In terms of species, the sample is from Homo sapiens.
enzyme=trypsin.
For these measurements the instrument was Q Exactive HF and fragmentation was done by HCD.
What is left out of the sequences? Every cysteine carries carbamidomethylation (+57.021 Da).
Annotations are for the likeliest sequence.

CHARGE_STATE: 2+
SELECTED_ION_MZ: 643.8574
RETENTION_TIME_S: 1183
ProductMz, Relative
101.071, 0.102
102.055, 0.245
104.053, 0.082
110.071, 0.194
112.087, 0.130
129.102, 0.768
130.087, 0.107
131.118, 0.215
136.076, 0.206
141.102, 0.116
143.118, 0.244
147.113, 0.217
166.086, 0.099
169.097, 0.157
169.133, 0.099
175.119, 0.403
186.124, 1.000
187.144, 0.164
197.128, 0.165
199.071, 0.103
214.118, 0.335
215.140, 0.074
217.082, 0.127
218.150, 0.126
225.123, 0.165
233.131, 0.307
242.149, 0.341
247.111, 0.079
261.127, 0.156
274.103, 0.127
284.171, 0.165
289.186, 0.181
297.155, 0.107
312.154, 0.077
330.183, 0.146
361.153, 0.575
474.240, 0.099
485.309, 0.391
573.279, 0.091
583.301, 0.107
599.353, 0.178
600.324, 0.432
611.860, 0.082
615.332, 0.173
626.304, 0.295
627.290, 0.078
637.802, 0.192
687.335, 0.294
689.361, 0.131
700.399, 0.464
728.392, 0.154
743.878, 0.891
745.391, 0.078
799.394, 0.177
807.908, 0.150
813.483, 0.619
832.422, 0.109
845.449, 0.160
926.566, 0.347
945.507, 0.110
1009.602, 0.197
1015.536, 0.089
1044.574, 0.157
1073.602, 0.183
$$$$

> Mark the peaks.
y1 +K 147.113; y2 +A 218.150; y3 +A 289.186; y5 +PV 485.309; y6 +N 599.353; y7 +T 700.399; y8 +L 813.483; y9 +I 926.566; y10 +M[Oxidation] 1073.602; b2 +NV 214.118; b3 +M[Oxidation] 361.153; b4 +I 474.240; y1-H2O 129.102; y1-NH3 130.087; y10-CH4SO 1009.602; b3-CH4SO 297.155; a2 186.124; precursor-CH4SO 2+ 611.860; internal-VAA 242.149; imm(M) 104.053

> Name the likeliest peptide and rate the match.
  NVM[Oxidation]ILTNPVAAK 99%